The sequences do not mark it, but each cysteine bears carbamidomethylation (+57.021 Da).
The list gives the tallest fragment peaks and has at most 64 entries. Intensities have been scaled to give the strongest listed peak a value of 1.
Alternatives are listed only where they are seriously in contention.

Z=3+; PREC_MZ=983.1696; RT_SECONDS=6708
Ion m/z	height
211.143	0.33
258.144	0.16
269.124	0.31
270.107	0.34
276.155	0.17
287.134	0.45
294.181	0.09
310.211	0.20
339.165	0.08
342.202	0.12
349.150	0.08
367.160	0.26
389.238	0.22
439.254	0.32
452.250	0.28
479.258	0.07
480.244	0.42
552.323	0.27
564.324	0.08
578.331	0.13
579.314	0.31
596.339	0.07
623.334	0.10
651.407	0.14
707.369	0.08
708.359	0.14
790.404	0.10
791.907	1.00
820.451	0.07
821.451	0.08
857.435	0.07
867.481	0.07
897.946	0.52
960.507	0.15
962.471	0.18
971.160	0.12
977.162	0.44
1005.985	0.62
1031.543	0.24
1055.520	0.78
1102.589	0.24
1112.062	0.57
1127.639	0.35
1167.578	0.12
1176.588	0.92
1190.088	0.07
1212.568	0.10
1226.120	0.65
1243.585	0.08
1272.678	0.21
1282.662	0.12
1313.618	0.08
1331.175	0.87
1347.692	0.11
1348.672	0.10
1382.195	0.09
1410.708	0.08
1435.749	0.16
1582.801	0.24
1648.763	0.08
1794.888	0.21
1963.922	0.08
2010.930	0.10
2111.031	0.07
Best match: QGTPLVEIVSEPDIRTPEEAYAYLEK
Probability correct: 99%
Mods: none
Calculated mass: 2946.4862 Da
Matched intensity: 81%
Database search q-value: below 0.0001
Protein: Aspartyl/glutamyl-tRNA(Asn/Gln) amidotransferase subunit B (gatB, A0ABM5LTF7)
Residues: 145-170
Observed mass: 2946.487 Da
Stretches of unproven order: Q1-T3, P12-D13, I14-R15, P17-E19, A20-Y21, A22-Y23, E25-K26
Assignments:
211.143,int. PL
258.144,y2-H2O+
269.124,b3-H2O+
270.107,b3-NH3+
276.155,y2+
287.134,b3+
310.211,int. PLV
342.202,int. LVE
367.160,b4-NH3+
389.238,y3+
439.254,int. PLVE
479.258,b5-H2O+
480.244,b5-NH3+
578.331,b6-H2O+
579.314,b6-NH3+
596.339,b6+
623.334,y5+
651.407,int. PLVEIV
707.369,b7-H2O+
708.359,b7-NH3+
791.907,y13++
820.451,b8-H2O+
821.451,b8-NH3+
857.435,y7+
897.946,y15++
962.471,y16++
977.162,precursor-H2O+++
1005.985,y17++
1055.520,y18++
1112.062,y19++
1167.578,y20-H2O++
1176.588,y20++
1190.088,b22-NH3++
1212.568,y10+
1226.120,y21++
1282.662,y22++
1313.618,y11+
1331.175,y23++
1347.692,b13-H2O+
1348.672,b13-NH3+
1582.801,y13+
1794.888,y15+
2010.930,y17+

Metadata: Sample from Bacillus atrophaeus ATCC 9372. Recorded for this sample: strain: ATCC 9372; material: spores; extract: SDS-PAGE single band, trypsin digest. The digestion used trypsin. The mass spectrometer was Q Exactive HF.